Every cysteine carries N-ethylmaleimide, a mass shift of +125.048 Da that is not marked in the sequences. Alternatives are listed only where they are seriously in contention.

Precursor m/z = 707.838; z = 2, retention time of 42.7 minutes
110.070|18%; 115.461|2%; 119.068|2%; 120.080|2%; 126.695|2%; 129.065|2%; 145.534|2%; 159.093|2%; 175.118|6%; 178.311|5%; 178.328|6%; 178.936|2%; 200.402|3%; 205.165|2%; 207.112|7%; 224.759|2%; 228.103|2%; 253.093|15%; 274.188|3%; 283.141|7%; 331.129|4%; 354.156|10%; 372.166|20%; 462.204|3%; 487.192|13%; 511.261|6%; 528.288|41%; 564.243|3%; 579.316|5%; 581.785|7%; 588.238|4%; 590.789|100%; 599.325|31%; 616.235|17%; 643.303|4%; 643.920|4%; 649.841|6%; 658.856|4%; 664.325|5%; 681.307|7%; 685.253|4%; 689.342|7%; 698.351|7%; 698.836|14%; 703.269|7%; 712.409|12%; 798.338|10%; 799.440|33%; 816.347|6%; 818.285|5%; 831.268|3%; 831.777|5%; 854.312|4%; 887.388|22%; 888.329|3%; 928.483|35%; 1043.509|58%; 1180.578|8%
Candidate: SFHDESLAPQQR [99%]
Monoisotopic mass: 1413.6637 Da
Matched intensity: 81%
Cleavages seen: 9 of 11
Neutral mass: 1413.661 Da
Peptide ends: one end was not made by the enzyme
Order taken from the database: P9-Q11
Ions assigned:
  175.118 y1+
  528.288 y4+
  599.325 y5+
  712.409 y6+
  799.440 y7+
  928.483 y8+
  1043.509 y9+
  1180.578 y10+
  590.789 y10++
  664.325 y11++
  372.166 b3+
  487.192 b4+
  616.235 b5+
  703.269 b6+
  816.347 b7+
  887.388 b8+
  511.261 y4-NH3+
  581.785 y10-H2O++
  354.156 b3-H2O+
  685.253 b6-H2O+
  798.338 b7-H2O+
  207.112 a2+
  588.238 a5+
  698.836 prec-H2O++
  253.093 internal-HD
  110.070 H immonium
  120.080 F immonium

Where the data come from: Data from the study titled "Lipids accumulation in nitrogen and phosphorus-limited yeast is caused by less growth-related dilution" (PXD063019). The study's record names Yarrowia lipolytica and Rhodotorula toruloides. The sample: strain: IFO0880; material: cells; method: label-free data-dependent acquisition, Orbitrap Fusion Lumos. Proteins were subjected to digestion with trypsin. How were the ions fragmented? By HCD.